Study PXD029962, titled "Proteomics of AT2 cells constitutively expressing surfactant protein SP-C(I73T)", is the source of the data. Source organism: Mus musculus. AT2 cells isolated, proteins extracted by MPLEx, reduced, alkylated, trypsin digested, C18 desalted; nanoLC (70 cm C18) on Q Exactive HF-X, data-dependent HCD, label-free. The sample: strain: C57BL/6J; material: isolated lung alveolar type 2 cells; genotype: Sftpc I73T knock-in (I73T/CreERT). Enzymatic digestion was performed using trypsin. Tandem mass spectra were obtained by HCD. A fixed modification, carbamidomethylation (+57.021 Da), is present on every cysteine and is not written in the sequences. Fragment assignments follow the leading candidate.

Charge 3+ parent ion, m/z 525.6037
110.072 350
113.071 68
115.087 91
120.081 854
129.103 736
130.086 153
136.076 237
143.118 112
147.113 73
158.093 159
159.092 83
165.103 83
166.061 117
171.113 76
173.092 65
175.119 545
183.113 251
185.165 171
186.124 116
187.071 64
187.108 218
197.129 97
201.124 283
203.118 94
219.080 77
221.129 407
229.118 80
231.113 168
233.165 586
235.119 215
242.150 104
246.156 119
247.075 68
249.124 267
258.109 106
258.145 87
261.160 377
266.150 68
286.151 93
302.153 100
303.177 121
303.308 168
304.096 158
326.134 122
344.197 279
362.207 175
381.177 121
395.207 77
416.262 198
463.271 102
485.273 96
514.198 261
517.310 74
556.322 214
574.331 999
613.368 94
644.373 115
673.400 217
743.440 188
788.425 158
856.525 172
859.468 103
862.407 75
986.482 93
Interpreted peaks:
175.119,y1
303.177,y2
416.262,y3
517.310,y4
574.331,y5
673.400,y6
788.425,y7
859.468,y8
229.118,b2
158.093,y1-NH3
286.151,y2-NH3
556.322,y5-H2O
326.134,b3-H2O
514.198,b5-H2O
201.124,a2
242.150,internal GLA
258.109,internal AAD
258.145,internal VGT
302.153,internal MGL
304.096,internal DMG
Candidate: EVDMGLAADVGTLQR
Chance of being right: 99%
Modifications: none
Molecular formula: C65H111N19O24S
Explained intensity: 34%
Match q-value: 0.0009
Species: Mus musculus
Order not fixed by the main ion series: E1-V2, D3-A7